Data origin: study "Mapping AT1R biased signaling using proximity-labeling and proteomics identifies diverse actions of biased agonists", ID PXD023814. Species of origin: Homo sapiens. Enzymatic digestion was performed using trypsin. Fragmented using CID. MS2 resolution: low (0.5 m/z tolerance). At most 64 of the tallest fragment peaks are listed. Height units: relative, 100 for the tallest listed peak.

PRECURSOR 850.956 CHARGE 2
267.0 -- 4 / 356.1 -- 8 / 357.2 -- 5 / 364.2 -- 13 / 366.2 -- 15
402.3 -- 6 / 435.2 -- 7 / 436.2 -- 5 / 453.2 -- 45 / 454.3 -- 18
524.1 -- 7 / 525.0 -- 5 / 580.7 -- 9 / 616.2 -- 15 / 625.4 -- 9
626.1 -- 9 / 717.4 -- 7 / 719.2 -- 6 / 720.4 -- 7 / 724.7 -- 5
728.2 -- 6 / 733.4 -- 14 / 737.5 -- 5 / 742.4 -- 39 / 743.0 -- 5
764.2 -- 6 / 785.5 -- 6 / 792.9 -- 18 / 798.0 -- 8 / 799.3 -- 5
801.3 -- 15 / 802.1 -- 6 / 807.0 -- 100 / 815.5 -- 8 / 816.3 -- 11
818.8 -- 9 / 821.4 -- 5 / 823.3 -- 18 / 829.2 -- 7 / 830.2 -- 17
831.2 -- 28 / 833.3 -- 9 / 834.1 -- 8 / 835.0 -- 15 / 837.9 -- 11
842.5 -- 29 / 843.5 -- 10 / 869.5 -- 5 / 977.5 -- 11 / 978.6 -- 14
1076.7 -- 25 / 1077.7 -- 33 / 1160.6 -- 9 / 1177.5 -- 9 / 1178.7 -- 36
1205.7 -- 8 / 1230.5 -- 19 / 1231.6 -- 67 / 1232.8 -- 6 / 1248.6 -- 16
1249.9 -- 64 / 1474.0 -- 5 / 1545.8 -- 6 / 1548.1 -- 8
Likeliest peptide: (tmt)-ISGETIFVTAPHEA
ID confidence: 99%
Next best: nothing close
PTMs: a TMT 6/10/11-plex tag on the N-terminus
Elemental formula: C74[13C]4H122N17[15N]O24
Theoretical neutral mass: 1699.8984 Da
Share of listed intensity explained: 27%
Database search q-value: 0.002
From protein: Clathrin heavy chain 1 (CLTC, Q00610)
Specificity: one end was not made by the enzyme
Stretches of unproven order: I1-E4, E13-A14
Fragment matches:
* 356.1 = y3
* 453.2 = y4
* 524.1 = y5
* 625.4 = y6
* 616.2 = b4
* 717.4 = b5
* 830.2 = b6
* 977.5 = b7
* 1076.7 = b8
* 1177.5 = b9
* 1248.6 = b10
* 742.4 = b12(2+)
* 435.2 = y4-H2O
* 1230.5 = b10-H2O
* 402.3 = a2
* 454.3 = y4 13C